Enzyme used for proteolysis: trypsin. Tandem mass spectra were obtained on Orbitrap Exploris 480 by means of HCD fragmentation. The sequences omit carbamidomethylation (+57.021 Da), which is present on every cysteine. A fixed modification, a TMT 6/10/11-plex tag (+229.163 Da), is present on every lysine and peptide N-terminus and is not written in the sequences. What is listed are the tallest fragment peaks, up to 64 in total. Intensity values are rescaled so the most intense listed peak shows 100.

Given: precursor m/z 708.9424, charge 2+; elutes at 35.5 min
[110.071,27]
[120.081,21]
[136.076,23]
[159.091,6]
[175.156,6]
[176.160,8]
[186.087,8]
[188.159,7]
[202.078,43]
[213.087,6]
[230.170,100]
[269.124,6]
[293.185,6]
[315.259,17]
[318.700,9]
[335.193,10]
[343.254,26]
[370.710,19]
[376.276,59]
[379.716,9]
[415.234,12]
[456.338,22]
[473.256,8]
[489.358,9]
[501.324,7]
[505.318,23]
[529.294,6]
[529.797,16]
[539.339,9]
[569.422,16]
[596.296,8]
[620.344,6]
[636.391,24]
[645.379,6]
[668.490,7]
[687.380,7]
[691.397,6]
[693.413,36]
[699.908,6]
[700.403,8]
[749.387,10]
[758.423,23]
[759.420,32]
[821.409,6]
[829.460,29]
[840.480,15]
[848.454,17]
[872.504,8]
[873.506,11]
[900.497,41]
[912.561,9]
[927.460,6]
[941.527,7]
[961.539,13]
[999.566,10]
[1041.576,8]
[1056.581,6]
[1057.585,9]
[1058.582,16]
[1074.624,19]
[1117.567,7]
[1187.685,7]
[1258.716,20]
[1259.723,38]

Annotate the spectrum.
y1 +K (376.276), y2 +E (505.318), y3 +D (620.344), y4 +E (749.387), y5 +V (848.454), y6 +I (961.539), y7 +L (1074.624), b1 +I (343.254), b2 +L (456.338), b3 +I (569.422), b4 +V (668.490), b6 +ED (912.561), a1 (315.259), intact tag (230.170)

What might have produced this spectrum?
ILIVEDEK
Confidence: 0.99
Runners-up: nothing close

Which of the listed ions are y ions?
y1, y2, y3, y4, y5, y6 and y7.

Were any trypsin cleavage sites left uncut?
No site was missed.

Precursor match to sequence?
Using the theoretical m/z of 708.9393, one obtains an error of +4.3 ppm.